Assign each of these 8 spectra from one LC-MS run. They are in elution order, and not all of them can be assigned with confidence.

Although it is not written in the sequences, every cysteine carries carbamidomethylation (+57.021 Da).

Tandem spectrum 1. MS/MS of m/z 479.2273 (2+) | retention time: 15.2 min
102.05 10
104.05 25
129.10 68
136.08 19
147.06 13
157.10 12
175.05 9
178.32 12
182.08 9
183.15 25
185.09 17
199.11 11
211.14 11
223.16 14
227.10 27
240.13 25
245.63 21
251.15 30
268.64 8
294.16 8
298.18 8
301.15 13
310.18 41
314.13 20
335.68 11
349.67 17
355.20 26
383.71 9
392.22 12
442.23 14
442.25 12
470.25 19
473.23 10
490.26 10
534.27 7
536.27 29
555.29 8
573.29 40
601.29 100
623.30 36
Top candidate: no confident match
Measured neutral mass: 956.440 Da

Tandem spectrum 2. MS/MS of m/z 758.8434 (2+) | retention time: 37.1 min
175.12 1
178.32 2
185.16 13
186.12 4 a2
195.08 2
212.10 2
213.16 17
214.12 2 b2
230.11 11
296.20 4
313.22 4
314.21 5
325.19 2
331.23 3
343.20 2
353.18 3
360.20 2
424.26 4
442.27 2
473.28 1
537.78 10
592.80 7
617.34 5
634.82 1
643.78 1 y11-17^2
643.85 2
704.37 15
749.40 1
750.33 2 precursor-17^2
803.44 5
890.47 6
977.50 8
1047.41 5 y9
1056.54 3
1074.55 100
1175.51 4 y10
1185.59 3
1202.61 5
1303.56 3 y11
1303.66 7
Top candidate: NVQKSNWEAGNTF + a sodium ion in place of a proton (+21.982 Da) (site open)
Chance of being right: 0.40
Measured neutral mass: 1515.672 Da

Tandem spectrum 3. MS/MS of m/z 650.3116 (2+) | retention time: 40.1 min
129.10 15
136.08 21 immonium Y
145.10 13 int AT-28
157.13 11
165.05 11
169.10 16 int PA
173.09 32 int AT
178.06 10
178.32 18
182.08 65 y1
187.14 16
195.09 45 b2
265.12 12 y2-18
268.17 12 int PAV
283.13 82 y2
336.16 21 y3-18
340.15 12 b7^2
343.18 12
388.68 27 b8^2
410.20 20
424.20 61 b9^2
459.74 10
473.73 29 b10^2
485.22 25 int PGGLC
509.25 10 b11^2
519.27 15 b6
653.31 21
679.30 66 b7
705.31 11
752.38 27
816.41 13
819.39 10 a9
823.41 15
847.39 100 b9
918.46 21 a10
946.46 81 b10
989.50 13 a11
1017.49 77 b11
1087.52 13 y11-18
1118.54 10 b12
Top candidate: GHPGGLCPAVATY
Chance of being right: 0.99
Modifications: only the fixed ones; Precursor error: +0.7 ppm; Protein's organism: Homo sapiens; Measured neutral mass: 1298.609 Da; Order taken from the database: G1-H2, P3-L6

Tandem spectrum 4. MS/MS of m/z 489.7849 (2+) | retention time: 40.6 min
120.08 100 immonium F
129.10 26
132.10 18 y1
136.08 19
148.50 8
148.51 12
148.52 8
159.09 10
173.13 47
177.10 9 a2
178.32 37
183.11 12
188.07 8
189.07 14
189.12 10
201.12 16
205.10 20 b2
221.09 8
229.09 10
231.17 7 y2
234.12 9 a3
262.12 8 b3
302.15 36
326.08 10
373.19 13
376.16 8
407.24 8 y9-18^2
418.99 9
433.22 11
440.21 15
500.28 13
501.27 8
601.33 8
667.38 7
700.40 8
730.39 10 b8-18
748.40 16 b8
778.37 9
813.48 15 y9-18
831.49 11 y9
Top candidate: FGGGTKVTVL
Chance of being right: 0.99
Modifications: none; Precursor error: +0.7 ppm; Measured neutral mass: 977.555 Da; Order taken from the database: G4-T8

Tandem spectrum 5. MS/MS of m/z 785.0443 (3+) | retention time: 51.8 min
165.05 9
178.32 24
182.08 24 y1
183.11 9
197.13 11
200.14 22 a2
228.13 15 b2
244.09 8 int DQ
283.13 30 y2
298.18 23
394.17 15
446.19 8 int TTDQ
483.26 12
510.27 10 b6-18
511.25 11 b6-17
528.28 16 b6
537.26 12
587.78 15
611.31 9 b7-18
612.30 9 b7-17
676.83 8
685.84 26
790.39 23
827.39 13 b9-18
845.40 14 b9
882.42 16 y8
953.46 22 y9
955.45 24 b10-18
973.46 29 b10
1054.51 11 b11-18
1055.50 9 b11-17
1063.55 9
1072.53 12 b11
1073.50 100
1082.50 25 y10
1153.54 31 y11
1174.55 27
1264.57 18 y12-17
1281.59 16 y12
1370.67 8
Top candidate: QVGSGVTTDQVQAEAKESGPTTY
Chance of being right: 0.99
Modifications: none; Precursor error: +1.3 ppm; Measured neutral mass: 2352.111 Da; Order taken from the database: Q1-V2, G3-V6, T7-D9, K16-T21

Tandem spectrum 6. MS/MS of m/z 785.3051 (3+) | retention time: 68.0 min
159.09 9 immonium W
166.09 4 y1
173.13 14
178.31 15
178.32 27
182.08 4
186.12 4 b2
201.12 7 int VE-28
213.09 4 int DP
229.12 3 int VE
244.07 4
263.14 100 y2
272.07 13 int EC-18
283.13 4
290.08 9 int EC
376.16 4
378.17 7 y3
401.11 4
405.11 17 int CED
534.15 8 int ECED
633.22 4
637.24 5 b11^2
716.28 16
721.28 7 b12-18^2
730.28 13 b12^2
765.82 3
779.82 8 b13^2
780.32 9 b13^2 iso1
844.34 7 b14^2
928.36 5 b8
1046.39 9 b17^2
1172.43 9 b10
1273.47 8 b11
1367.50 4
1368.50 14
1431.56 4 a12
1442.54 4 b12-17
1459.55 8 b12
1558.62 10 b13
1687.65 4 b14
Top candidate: GKN(deam)TCNHDEDTWVECEDPF
Chance of being right: 0.50
Close rivals: GKNTCN(deam)HDEDTWVECEDPF, 0.45
Too few site-determining ions to place the modification firmly.
Protein's organism: Homo sapiens; Measured neutral mass: 2352.893 Da

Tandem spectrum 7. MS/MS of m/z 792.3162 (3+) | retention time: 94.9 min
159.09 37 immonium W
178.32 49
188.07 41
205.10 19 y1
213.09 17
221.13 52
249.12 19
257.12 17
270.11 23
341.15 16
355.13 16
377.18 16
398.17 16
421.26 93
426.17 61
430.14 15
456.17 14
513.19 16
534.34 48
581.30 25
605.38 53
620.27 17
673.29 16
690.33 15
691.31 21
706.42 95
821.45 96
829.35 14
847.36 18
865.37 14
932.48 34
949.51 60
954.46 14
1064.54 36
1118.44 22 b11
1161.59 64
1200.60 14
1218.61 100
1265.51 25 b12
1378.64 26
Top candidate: AN(deam)GTYHEAGSEFWADGTCSQW
Chance of being right: 0.55
Measured neutral mass: 2373.927 Da

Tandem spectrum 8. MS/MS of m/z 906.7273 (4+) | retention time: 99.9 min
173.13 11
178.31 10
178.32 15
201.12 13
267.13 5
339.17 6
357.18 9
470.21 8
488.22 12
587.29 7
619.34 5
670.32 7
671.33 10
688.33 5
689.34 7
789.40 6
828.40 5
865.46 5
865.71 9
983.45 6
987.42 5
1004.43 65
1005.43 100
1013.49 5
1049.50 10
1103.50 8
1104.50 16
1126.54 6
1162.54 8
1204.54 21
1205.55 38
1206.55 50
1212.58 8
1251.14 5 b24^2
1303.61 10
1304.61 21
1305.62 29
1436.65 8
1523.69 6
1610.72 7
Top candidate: SQADNTSKKVTVRPGESVMVN(deam)ISAKAEMIGSKIF
Chance of being right: 0.15
Close rivals: SQADN(deam)TSKKVTVRPGESVMVNISAKAEMIGSKIF, 0.15; SQ(deam)ADNTSKKVTVRPGESVMVNISAKAEMIGSKIF, 0.15
Too few site-determining ions to place the modification firmly.
Measured neutral mass: 3622.880 Da

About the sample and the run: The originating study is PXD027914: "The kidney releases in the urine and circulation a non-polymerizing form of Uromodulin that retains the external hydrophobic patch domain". The sample derives from Homo sapiens. Experimental condition: method: Orbitrap Fusion Lumos, chymotrypsin digest, EThcD. Enzymatic digestion was performed using chymotrypsin. Fragmentation | HCD.